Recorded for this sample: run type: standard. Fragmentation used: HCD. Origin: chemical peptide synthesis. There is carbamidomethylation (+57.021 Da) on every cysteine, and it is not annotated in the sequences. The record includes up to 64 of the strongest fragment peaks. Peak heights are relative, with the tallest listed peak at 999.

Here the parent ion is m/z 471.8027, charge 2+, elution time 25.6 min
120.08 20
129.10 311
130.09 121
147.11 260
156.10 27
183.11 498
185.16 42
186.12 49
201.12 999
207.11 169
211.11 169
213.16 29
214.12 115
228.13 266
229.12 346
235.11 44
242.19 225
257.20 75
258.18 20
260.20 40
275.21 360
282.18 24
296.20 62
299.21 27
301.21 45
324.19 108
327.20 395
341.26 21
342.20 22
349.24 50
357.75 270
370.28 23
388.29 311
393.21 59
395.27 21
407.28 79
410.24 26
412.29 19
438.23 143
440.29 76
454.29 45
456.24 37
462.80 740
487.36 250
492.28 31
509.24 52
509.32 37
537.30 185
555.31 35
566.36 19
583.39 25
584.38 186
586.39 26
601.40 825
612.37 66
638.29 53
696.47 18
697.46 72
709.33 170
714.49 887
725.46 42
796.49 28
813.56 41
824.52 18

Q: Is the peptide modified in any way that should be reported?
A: No, there is none to report.

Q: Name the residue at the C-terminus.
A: Lysine, symbol K.

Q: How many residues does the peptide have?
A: The peptide has 8 residues.

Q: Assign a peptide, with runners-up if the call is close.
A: EVINVLKK (0.99)

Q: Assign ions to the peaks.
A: {"129.10": "y1-H2O", "130.09": "y1-NH3", "147.11": "y1", "185.16": "internal VI-CO", "186.12": "internal NV-CO", "201.12": "a2", "211.11": "b2-H2O", "213.16": "internal VI", "214.12": "internal NV", "228.13": "internal IN", "229.12": "b2", "242.19": "internal LK", "257.20": "y2-H2O", "258.18": "y2-NH3", "275.21": "y2", "301.21": "y5 2+", "324.19": "b3-H2O", "327.20": "internal VIN", "341.26": "internal VLK", "342.20": "b3", "349.24": "y6-NH3 2+", "357.75": "y6 2+", "370.28": "y3-H2O", "388.29": "y3", "407.28": "y7 2+", "438.23": "b4-H2O", "440.29": "internal INVL", "462.80": "precursor-H2O 2+", "487.36": "y4", "537.30": "b5-H2O", "555.31": "b5", "584.38": "y5-NH3", "601.40": "y5", "697.46": "y6-NH3", "714.49": "y6", "796.49": "b7", "813.56": "y7"}